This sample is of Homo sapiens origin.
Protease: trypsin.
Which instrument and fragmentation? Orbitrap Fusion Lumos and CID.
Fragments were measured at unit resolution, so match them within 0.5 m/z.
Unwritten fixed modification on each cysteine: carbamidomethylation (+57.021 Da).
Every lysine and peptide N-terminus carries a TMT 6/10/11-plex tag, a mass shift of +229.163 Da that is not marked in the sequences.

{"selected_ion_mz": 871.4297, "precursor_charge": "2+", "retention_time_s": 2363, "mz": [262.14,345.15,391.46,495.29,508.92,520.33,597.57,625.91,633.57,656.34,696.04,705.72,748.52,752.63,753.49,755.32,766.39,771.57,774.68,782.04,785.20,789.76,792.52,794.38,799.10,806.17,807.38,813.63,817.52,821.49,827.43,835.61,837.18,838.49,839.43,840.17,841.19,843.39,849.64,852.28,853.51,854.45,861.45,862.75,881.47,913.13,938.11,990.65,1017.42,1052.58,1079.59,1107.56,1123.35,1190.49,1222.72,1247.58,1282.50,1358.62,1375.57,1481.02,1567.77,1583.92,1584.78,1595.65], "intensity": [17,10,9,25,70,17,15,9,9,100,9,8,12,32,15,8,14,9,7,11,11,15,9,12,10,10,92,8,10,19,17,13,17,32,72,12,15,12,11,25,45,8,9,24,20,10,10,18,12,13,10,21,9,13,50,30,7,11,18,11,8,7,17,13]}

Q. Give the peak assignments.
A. 262.14: y2 +SR; 391.46: y3 +E; 520.33: y4 +E; 748.52: y6 +LD; 861.45: y7 +L; 990.65: y8 +E; 1190.49: y10 +AE; 1247.58: y11 +G; 1375.57: y12 +Q; 495.29: b2 +HQ; 752.63: b5 +GAE; 881.47: b6 +E; 1107.56: b8 +LL; 1222.72: b9 +D; 1567.77: b12 +EES; 843.39: y7-H2O; 1358.62: y12-NH3; 862.75: precursor-H2O^2; 753.49: b5 isotope

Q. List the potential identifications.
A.
1. HQGAEELLDEESR 99%

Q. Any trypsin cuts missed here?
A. Missed cleavages: none.

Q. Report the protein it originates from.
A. Coiled-coil domain-containing protein 93 (CCDC93, Q567U6), residues 185 to 197.

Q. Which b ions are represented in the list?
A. b2, b5, b6, b8, b9 and b12.

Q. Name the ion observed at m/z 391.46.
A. Identity of m/z 391.46: y3 - the last 3 residues (ESR), charge 1+.